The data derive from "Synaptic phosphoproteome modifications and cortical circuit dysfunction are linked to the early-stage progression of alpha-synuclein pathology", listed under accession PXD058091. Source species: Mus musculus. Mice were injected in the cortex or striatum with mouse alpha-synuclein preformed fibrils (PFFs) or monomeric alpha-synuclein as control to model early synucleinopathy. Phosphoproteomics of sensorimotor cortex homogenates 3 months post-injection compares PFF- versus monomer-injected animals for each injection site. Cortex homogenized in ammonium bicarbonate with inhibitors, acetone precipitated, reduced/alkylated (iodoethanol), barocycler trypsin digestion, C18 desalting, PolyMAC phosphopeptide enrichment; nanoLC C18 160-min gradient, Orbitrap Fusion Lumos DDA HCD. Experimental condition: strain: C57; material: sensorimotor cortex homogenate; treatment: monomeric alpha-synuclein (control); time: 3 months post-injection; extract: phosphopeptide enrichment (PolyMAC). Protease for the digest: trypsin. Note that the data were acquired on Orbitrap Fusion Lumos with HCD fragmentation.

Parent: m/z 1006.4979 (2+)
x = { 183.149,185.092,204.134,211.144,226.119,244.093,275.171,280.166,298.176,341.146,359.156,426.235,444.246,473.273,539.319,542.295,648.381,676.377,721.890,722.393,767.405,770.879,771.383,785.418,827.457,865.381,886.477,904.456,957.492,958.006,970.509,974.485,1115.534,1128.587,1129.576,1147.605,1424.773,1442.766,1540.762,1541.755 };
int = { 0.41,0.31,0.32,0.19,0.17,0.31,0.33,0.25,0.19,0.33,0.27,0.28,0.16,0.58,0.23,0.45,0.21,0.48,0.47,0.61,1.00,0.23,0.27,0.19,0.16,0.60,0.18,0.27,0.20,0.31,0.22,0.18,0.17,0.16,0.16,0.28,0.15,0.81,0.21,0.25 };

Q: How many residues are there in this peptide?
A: Residue count: 19.

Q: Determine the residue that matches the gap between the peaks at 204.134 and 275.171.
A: The gap amounts to 71.037; the matching residue is alanine (A) at residue mass 71.037.

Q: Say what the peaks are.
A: y2 = 204.134; y3 = 275.171; y5 = 473.273; y8 = 865.381; y10 = 1115.534; y14 = 1540.762; y14++ = 770.879; b4 = 359.156; b11 = 1147.605; y6-H3PO4 = 542.295; y8-H3PO4 = 767.405; y9-H3PO4 = 904.456; y14-H3PO4 = 1442.766; y14-H3PO4++ = 721.890; b3-H2O = 244.093; b4-H2O = 341.146; internal PL-CO = 183.149; internal SP = 185.092; internal PL = 211.144; internal PQ = 226.119; internal SPL-H2O = 280.166; internal SPL = 298.176; internal PTVQ = 426.235; internal PTVQL = 539.319; internal PTVQLH = 676.377; y14-H3PO4++ isotope = 722.393; y14++ isotope = 771.383; y14 isotope = 1541.755

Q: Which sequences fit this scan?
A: SSSPLPTVQLHPQS[Phospho]PTAGK
Conf.: firm

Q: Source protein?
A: Protocadherin 7 (Pcdh7, A0A0A6YY83), residues 998 to 1016.

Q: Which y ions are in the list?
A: y2, y3, y5, y8, y10 and y14.